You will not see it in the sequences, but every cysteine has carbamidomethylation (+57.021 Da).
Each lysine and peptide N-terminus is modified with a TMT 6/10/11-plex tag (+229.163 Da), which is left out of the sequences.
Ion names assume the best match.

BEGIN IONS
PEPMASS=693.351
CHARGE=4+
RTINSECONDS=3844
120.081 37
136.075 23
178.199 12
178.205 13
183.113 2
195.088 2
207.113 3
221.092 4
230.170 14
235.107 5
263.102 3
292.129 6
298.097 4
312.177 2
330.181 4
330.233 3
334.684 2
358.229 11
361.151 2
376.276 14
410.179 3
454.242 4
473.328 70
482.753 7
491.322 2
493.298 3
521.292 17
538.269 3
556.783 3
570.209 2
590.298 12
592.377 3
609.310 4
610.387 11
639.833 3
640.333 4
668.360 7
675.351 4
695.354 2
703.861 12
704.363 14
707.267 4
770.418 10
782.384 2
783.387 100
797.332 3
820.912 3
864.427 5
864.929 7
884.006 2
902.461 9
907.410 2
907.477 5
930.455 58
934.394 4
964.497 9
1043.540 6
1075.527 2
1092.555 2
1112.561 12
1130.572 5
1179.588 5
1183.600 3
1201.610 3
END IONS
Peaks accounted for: y1 +K = 376.28; y2 +P = 473.33; y3 +H = 610.39; y4 +C = 770.42; y5 +H = 907.48; y5^2+ = 454.24; y6 +G = 964.50; y6^2+ = 482.75; y7 +Q = 1092.56; y8 +S = 1179.59; y8^2+ = 590.30; y9^2+ +V = 639.83; y10^2+ +A = 675.35; y11^2+ +G = 703.86; y13^2+ +AY = 820.91; y14^2+ +S = 864.43; b1 +Q = 358.23; b2 +Y = 521.29; b3 +F = 668.36; b4 +D = 783.39; b5 +F = 930.46; b6 +L = 1043.54; b7 +S = 1130.57; b8 +A = 1201.61; y3-H2O = 592.38; y7-NH3 = 1075.53; y7-NH3^2+ = 538.27; y11-NH3^2+ = 695.35; b7-H2O = 1112.56; b8-H2O = 1183.60; a1 = 330.23; a2 = 493.30; a5 = 902.46; GH internal = 195.09; AY-CO internal = 207.11; YG internal = 221.09; AY internal = 235.11; FD internal = 263.10; AYG internal = 292.13; HC internal = 298.10; SQGH internal = 410.18; imm F = 120.08; imm Y = 136.08; whole tag = 230.17; y9^2+ M+1 = 640.33; y11^2+ M+1 = 704.36; y14^2+ M+1 = 864.93
Ranking:
1. QYFDFLSAYGAVSQGHCHPK, probability 99%
Modifications: only the fixed ones; Elemental formula: C121[13C]8H186N30[15N]2O34S; Monoisotopic mass: 2769.3739 Da; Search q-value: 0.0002; From protein: Ornithine aminotransferase, mitochondrial (Oat, P29758); Location: 77-96; Species: Mus musculus

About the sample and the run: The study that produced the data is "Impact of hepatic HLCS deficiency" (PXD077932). The sample was taken from Mus musculus. Recorded for this sample: run type: fraction series; material: liver; genotype: Hlcs floxed; time: 24 h fasted; tmt mix: eGFP-injected control and iCre-injected Hlcs liver knockout; fraction: 11. The peptides come from proteins digested with trypsin. Instrument: Orbitrap Fusion Lumos; fragmentation: HCD.